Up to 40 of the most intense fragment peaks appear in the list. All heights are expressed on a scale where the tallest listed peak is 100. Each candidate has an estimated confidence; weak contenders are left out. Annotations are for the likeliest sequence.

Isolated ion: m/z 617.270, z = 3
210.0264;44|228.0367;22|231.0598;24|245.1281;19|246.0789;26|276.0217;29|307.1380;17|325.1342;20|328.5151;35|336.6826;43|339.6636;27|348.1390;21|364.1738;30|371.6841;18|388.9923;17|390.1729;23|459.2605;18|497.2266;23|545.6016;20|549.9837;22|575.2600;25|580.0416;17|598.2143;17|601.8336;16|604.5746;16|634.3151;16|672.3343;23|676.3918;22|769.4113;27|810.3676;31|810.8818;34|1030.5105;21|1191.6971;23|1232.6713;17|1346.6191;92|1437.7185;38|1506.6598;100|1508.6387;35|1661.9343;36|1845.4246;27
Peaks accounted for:
mz,ion
1346.6191,y11
1506.6598,y12
810.3676,y13 2+
231.0598,b2
Ranked matches:
1) DDLC(cam)DIFHVEEENSK [60%]
Measured neutral mass: 1848.788 Da

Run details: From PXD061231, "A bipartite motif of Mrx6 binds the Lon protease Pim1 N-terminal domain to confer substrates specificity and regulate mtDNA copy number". Organism(s): Saccharomyces cerevisiae. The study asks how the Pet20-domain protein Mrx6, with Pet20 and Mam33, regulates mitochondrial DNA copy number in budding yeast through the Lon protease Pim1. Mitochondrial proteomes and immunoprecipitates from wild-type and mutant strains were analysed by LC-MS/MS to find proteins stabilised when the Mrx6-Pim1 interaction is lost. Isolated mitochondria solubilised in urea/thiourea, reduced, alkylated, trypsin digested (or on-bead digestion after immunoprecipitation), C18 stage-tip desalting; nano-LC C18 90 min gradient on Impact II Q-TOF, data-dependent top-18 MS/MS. Recorded for this sample: material: mitochondria. Proteolysis: trypsin. The instrument in this experiment was impact II. Processing: isotope clusters collapsed and converted to charge 1; other peaks left as measured.